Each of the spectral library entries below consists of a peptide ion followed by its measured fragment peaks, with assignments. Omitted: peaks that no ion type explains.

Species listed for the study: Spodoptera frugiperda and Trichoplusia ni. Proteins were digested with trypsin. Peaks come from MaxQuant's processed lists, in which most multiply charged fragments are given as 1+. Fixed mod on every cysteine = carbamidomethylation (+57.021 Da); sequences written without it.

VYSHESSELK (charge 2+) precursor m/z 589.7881
(129.102,61) [y1-18] (130.086,38) [y1-17] (136.076,199) [imm Y]
(147.113,178) [y1] (197.103,32) [int(SH-28)] (225.099,108) [int(SH)]
(235.144,241) [a2] (260.198,249) [y2] (263.139,61) [b2]
(415.206,215) [y7^2+] (563.305,103) [y5] (692.352,195) [y6]
(790.335,39) [b7] (829.404,155) [y7] (901.372,47) [b8-18]
(916.439,999) [y8] (919.385,155) [b8] (1079.497,509) [y9]
(1178.571,888) [precursor]
ID confidence: 0.99

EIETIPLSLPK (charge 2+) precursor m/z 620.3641
(129.102,43) [y1-18] (211.144,34) [int(IP)] (213.087,121) [int(ET-18)]
(215.139,429) [a2] (225.123,97) [b2-18] (231.098,43) [int(ET)]
(243.134,103) [b2] (244.166,191) [y2] (280.165,82) [int(PLS-18)]
(298.177,109) [int(PLS)] (354.168,52) [b3-18] (357.250,46) [y3]
(372.178,55) [b3] (411.261,101) [int(IPLS)] (444.281,58) [y4]
(455.214,161) [b4-18] (568.295,37) [b5-18] (654.419,999) [y6]
(767.504,125) [y7] (868.549,182) [y8] (997.592,331) [y9]
ID confidence: 0.99

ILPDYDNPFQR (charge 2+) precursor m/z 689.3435
(120.081,60) [imm F] (136.076,43) [imm Y] (175.119,62) [y1]
(185.092,61) [int(PD-28)] (199.180,343) [a2] (213.087,197) [int(PD)]
(227.175,57) [b2] (491.179,83) [int(PDYD)] (547.307,366) [y4]
(661.339,253) [y5] (776.374,91) [y6] (939.434,575) [y7]
(1054.456,401) [y8] (1151.508,999) [y9]
ID confidence: 0.99

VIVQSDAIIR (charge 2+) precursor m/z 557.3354
(175.119,48) [y1] (185.165,474) [a2] (213.160,349) [b2]
(228.134,62) [int(VQ)] (288.205,36) [y2] (312.228,29) [b3]
(315.166,10) [int(VQS)] (401.291,12) [y3] (401.730,22) [y7^2+]
(442.254,13) [y8-18^2+] (442.745,13) [y8-17^2+] (451.261,34) [y8^2+]
(472.327,86) [y4] (587.363,69) [y5] (674.384,497) [y6]
(784.432,115) [y7-18] (785.422,121) [y7-17] (802.444,581) [y7]
(901.511,999) [y8] (1014.592,51) [y9]
ID confidence: 0.99

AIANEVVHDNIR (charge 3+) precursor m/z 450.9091
(157.134,820) [a2] (175.119,86) [y1] (185.129,175) [b2]
(186.088,221) [int(AN)] (216.098,37) [int(NE-28)] (244.093,100) [int(NE)]
(315.130,370) [int(ANE)] (343.161,67) [int(NEV)] (402.246,177) [y3]
(414.199,110) [int(ANEV)] (517.273,282) [y4] (654.331,954) [y5]
(753.401,999) [y6] (852.468,434) [y7] (963.503,125) [y8-18]
(981.512,268) [y8] (1095.556,153) [y9] (1149.565,96) [y10-17]
(1166.593,469) [y10]
ID confidence: 0.99